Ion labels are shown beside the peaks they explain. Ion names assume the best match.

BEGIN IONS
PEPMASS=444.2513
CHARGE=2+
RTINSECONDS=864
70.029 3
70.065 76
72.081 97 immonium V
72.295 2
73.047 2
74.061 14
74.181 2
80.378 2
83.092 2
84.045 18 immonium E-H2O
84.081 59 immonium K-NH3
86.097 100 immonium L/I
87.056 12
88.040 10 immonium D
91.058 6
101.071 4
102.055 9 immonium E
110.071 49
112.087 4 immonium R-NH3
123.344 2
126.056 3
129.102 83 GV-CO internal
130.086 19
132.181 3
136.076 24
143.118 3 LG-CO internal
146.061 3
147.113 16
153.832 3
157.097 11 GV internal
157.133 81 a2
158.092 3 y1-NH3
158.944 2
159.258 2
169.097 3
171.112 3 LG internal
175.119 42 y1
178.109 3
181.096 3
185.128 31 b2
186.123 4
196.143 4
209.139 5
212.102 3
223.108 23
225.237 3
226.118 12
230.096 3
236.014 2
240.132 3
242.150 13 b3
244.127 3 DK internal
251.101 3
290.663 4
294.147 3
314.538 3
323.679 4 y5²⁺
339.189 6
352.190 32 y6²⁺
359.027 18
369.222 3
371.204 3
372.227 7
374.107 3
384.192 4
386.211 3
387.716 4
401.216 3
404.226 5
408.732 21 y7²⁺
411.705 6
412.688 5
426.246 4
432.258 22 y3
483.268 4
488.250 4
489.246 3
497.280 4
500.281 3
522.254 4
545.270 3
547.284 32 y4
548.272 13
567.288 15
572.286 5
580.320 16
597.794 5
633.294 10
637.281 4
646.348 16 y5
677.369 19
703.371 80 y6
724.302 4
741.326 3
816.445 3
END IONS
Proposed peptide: ALGVDKER
Chance of being right: 0.99
Chemical formula: C37H66N12O13
Calculated mass: 886.4872 Da
Precursor mass error: +0.9 ppm
Intensity explained: 59%
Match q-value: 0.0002
Observed mass: 886.488 Da
Order not fixed by the main ion series: K6-E7

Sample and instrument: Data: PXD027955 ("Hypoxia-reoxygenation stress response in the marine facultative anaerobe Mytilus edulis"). The material is from Mytilus edulis. The sample: material: digestive gland mitochondria; extract: phosphoprotein enrichment; treatment: normoxic control. Enzyme: trypsin. MS used: Q Exactive.